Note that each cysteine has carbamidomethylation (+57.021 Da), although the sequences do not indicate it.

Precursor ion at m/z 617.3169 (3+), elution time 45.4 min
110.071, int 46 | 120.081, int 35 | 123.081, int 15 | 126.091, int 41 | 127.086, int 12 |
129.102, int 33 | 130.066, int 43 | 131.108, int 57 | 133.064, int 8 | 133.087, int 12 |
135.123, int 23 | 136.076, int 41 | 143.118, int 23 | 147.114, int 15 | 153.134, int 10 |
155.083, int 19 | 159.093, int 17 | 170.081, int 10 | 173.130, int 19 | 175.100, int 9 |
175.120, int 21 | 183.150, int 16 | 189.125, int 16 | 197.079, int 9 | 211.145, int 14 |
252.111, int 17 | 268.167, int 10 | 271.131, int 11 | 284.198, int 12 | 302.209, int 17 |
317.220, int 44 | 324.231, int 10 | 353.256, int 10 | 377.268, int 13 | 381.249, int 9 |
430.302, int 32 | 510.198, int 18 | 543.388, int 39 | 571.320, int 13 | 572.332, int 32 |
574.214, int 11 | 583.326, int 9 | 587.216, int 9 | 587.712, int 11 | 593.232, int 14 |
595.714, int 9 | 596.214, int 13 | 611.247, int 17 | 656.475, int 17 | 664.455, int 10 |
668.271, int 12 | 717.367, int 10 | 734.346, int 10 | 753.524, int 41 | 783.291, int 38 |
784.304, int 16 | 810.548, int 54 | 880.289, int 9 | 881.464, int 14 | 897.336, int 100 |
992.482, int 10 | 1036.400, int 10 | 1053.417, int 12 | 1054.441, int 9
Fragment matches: 147.11: y1 +K, 252.11: b2 +HN, 510.20: b4 +EE, 611.25: b5 +T, 668.27: b6 +G, 783.29: b7 +D, 897.34: b8 +N, 1053.42: b10 +VG, 129.10: y1-H2O, 583.33: y10-NH3++, 593.23: b5-H2O, 1036.40: b10-NH3, 268.17: internal-GPL, 324.23: internal-PLI, 381.25: internal-GPLI, 110.07: H immonium
Ranking:
1. HNEETGDNVGPLIIK(mal)K: 80%
2. HNEETGDNVGPLIIKK(mal): 15%
The doubt is over which residue is modified.
Organism: Mus musculus
Precursor neutral mass: 1848.929 Da

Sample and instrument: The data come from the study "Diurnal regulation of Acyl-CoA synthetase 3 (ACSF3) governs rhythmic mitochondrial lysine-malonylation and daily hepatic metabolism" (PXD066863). The sample material stems from Mus musculus. Conditions of this sample: material: liver; genotype: Acsf3 knockdown (sh-Acsf3); time: 21 hour; extract: anti-malonyl-lysine antibody enrichment; spike-in: heavy SILAC liver reference mix. Cleaved with trypsin. Fragmentation was carried out by HCD, with Orbitrap Exploris 480 as the instrument.